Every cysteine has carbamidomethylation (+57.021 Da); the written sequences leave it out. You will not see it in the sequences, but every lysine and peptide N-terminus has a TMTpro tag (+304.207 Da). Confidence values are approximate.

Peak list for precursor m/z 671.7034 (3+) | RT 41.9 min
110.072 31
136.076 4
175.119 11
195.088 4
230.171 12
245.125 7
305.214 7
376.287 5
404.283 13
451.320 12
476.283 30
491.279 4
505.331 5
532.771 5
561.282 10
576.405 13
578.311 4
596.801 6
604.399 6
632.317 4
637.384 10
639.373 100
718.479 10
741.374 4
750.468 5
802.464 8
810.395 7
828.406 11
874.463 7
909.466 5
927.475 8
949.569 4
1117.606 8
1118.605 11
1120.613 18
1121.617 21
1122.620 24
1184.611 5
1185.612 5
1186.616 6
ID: AN(deam)SYSVHGAALGEK
Est. probability: 98%
Modifications: deamidation on N2 | Formula: C76[13C]14H143N19[15N]4O28 | Mass error: +3.0 ppm | Share of listed intensity explained: 30% | Bond coverage: 11 of 13 | Measured neutral mass: 2012.088 Da | Order not fixed by the main ion series: A1-N2, G12-E13
Peak identities: y(1) 451.32, y(3) 637.38, y(4) 750.47, y(7) 949.57, b(2) 491.28, b(3) 578.31, b(4) 741.37, b(5) 828.41, b(6) 927.48, b(7)++ 532.77, b(8)++ 561.28, b(9)++ 596.80, b(10)++ 632.32, b(5)-H2O 810.40, b(6)-H2O 909.47, immonium H 110.07, immonium Y 136.08, intact tag 305.21

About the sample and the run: The sample comes from Arabidopsis thaliana. The study asks how autophagy contributes to acquired thermotolerance in Arabidopsis lacking the HSP70 co-chaperone FES1a. atg7 and atg7 fes1a seedlings were heat-acclimated, exposed to lethal heat stress and allowed to recover for 24 h, with unstressed seedlings as controls, in three biological replicates. Proteomes were compared by TMT quantitative proteomics. Sample details: material: seedlings; medium: MS solid medium. Protein digestion was performed with trypsin. Precursors were fragmented using HCD; instrument: Q Exactive HF.